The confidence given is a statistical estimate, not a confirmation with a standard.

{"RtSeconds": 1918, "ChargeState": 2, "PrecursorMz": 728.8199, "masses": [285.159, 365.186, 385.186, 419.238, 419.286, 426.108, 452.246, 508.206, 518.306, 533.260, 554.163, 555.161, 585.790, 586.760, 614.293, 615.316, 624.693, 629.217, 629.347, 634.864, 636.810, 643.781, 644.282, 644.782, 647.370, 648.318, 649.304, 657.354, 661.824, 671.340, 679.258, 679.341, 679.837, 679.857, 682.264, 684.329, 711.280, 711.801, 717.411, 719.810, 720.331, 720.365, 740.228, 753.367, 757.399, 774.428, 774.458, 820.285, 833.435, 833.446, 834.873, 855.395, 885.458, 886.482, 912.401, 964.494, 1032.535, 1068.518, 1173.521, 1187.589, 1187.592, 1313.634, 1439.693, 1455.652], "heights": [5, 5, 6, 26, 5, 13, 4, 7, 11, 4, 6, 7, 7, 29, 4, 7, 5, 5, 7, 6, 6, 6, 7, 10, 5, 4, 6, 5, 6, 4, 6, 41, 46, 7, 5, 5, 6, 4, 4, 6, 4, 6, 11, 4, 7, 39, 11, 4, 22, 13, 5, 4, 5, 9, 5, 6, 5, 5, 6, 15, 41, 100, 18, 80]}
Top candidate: (-17.03)-QY(+79.97)AEQGAQVPFR
Assignment confidence: 90%
Calculated monoisotopic mass: 1455.6184 Da; Precursor mass error: +4.7 ppm; Share of listed intensity explained: 23%; Bonds covered: 5 of 11; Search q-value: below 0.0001; Protein: Retinoic acid-induced protein 1 (RAI1, Q7Z5J4); Protein positions: 156-167; Residues whose order the peaks leave open: Q1-A3, E4-Q5, A7-Q8, P10-R12
What each peak is: y3 419.238; y4 518.306; y6 717.411; y7 774.428; b3 426.108; b6 740.228; y5-NH3 629.347; y7-NH3 757.399; y8-NH3 885.458; prec-H3PO4^2+ 679.837; prec-H2O^2+ 719.810; internal QGAQ 385.186

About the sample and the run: The sample analysed here came from Homo sapiens. Sample conditions: strain: HEK293T; material: cell lysate; extract: TiO2 phosphopeptide enrichment. Cleavage enzyme: trypsin.